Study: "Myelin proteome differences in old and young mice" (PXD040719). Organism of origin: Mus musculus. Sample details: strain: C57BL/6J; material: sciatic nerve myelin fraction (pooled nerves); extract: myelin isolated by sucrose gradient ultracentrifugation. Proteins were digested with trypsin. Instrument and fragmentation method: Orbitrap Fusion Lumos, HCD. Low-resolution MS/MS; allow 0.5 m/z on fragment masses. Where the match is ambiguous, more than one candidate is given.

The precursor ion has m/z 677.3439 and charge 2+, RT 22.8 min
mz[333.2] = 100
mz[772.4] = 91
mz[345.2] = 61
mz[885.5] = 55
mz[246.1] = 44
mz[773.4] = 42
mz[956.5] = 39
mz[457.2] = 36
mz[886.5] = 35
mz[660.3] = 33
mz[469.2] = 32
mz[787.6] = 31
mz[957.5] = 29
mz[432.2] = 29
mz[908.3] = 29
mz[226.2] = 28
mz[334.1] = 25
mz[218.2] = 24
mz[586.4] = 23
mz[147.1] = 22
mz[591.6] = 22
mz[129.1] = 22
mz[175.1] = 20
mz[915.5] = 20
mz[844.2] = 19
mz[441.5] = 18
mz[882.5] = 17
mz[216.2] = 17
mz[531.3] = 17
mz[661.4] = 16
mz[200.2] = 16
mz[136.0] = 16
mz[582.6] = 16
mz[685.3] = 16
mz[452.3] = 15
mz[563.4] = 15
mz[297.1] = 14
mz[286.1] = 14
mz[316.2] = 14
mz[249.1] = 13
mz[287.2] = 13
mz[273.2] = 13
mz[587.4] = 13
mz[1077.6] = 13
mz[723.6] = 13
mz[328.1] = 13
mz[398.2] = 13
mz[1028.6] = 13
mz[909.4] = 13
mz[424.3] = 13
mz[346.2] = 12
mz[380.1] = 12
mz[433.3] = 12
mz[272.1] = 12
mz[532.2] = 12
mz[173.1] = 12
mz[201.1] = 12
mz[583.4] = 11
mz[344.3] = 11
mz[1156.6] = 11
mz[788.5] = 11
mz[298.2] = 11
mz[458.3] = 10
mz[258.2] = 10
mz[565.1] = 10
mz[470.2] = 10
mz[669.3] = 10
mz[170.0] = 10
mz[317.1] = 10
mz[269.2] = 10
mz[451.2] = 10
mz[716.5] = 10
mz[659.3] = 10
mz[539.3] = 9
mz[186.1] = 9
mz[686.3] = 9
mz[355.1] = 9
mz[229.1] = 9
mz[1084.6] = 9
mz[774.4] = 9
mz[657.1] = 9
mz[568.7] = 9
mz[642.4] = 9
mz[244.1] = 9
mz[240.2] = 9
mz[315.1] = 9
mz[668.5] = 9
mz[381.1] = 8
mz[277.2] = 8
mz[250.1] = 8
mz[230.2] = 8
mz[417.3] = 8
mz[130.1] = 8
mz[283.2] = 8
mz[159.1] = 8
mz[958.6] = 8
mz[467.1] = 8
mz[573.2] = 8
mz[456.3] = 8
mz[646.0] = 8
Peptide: DGPQAISVEGPQR
Posterior probability: 0.99
Formula: C56H92N18O21; Precursor mass error: +3.5 ppm; Matched intensity: 32%; Bond coverage: 9 of 12; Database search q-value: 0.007; Neutral mass: 1352.673 Da; Residues whose order the peaks leave open: D1-G2, G10-Q12
Peak labels: 173.1 (b2); 175.1 (y1); 380.1 (b4-H2O); 398.2 (b4); 451.2 (b5-H2O); 452.3 (b5-NH3); 457.2 (y4); 458.3 (y4 M+1); 469.2 (b5); 470.2 (b5 M+1); 586.4 (y5); 591.6 (y11++); 668.5 (p-H2O++); 669.3 (b7); 685.3 (y6); 686.3 (y6 M+1); 772.4 (y7); 773.4 (y7 M+1); 885.5 (y8); 886.5 (y8 M+1); 956.5 (y9); 957.5 (y9 M+1); 1084.6 (y10)